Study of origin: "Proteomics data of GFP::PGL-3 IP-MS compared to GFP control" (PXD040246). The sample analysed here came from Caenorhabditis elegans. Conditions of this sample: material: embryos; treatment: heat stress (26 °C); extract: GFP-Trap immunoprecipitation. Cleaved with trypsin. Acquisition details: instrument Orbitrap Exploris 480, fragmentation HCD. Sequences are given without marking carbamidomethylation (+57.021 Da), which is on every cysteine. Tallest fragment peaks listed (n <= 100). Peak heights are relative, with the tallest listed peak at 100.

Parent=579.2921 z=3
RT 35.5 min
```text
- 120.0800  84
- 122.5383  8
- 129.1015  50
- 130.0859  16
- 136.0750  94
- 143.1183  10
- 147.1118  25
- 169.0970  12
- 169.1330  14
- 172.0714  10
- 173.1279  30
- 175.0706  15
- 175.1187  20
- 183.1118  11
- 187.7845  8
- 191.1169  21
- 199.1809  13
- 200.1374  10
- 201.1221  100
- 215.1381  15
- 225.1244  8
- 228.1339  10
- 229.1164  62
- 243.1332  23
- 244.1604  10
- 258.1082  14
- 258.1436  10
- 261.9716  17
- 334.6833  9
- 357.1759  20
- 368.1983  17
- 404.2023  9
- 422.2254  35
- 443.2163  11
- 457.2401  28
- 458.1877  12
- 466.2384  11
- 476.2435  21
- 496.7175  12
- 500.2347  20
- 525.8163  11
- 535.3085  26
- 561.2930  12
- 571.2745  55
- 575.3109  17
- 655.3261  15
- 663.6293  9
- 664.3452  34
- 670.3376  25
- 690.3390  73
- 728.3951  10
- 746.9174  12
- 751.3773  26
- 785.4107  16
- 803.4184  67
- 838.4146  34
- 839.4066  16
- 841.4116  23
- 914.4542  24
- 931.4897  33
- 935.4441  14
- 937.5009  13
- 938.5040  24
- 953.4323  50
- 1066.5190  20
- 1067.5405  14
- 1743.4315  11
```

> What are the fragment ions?
147.1118: y1, 422.2254: y4, 535.3085: y5, 664.3452: y6, 751.3773: y7, 838.4146: y8, 953.4323: y9, 1066.5190: y10, 243.1332: b2, 500.2347: b4, 571.2745: b5, 670.3376: b6, 129.1015: y1-H2O, 130.0859: y1-NH3, 935.4441: y9-H2O, 225.1244: b2-H2O, 215.1381: a2, 458.1877: internal EEQA

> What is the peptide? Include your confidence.
LEEQAVLDSSELSSTK
Conf.: high, 99%
Could also be: none

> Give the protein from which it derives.
Kinesin motor domain-containing protein (klp-18, G5EBX0), residues 714 to 729 (other genes whose proteins hold it: 2).

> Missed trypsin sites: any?
None present.

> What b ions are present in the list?
b2, b4, b5 and b6.

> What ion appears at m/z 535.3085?
m/z 535.3085: y5, the last 5 residues (LSSTK), charge 1+.